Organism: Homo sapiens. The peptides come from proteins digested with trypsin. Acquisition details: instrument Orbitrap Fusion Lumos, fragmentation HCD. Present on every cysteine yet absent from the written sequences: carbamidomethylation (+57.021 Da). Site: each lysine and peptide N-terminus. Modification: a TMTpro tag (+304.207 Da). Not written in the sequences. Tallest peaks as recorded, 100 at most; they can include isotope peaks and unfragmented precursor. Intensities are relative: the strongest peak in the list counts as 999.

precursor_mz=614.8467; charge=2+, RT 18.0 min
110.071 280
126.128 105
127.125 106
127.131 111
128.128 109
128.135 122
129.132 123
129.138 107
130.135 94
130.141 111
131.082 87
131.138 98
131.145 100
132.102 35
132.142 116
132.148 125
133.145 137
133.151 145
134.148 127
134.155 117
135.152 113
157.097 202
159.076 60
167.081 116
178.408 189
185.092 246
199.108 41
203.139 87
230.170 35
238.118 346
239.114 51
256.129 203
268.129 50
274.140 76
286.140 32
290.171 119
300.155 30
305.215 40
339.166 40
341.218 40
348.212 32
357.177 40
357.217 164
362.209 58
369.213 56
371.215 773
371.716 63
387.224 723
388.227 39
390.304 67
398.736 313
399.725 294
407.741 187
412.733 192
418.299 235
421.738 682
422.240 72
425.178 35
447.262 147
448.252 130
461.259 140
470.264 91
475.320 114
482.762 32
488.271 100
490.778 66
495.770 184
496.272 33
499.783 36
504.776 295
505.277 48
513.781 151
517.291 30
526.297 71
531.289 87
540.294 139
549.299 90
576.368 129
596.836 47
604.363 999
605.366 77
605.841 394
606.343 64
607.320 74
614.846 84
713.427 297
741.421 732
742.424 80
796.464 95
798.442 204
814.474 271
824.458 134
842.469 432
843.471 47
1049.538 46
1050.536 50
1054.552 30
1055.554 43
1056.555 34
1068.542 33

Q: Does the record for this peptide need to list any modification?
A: No modification to report.

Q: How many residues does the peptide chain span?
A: Peptide length = 9 residues.

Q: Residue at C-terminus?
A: The residue is leucine or isoleucine (L/I).

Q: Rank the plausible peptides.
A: IGEHTPSAL 99%

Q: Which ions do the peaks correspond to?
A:
  110.071 imm. H
  126.128 reporter ion
  127.125 reporter ion
  127.131 reporter ion
  128.128 reporter ion
  128.135 reporter ion
  129.132 reporter ion
  129.138 reporter ion
  130.135 reporter ion
  130.141 reporter ion
  131.082 int. SA-CO
  131.138 reporter ion
  131.145 reporter ion
  132.142 reporter ion
  132.148 reporter ion
  133.145 reporter ion
  133.151 reporter ion
  134.148 reporter ion
  134.155 reporter ion
  135.152 reporter ion
  157.097 int. PS-CO
  159.076 int. SA
  167.081 int. PS-H2O
  185.092 int. PS
  199.108 int. TP
  203.139 y2
  238.118 int. PSA-H2O
  239.114 int. HT
  256.129 int. PSA
  268.129 int. TPS-H2O
  286.140 int. TPS
  290.171 y3
  305.215 cleaved tag
  357.177 int. TPSA
  362.209 b4-H2O++
  369.213 y4-H2O
  371.215 b4++
  371.716 b4++ isotope
  387.224 y4
  388.227 y4 isotope
  390.304 a1
  412.733 b5-H2O++
  418.299 b1
  421.738 b5++
  422.240 b5++ isotope
  425.178 int. GEHT
  461.259 b6-H2O++
  470.264 b6++
  475.320 b2
  488.271 y5
  504.776 b7-H2O++
  505.277 b7-H2O++ isotope
  513.781 b7++
  540.294 b8-H2O++
  549.299 b8++
  576.368 a3
  604.363 b3
  605.366 b3 isotope
  605.841 precursor-H2O++
  606.343 precursor-H2O++ isotope
  607.320 y6-H2O
  614.846 precursor++
  713.427 a4
  741.421 b4
  742.424 b4 isotope
  814.474 a5
  824.458 b5-H2O
  842.469 b5
  843.471 b5 isotope

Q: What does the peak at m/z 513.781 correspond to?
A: What appears at m/z 513.781 is b7++, namely the first 7 residues (IGEHTPS), charge 2+.

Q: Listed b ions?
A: b1, b2, b3, b4, b5, b6, b7 and b8.

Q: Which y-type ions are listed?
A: y2, y3, y4 and y5.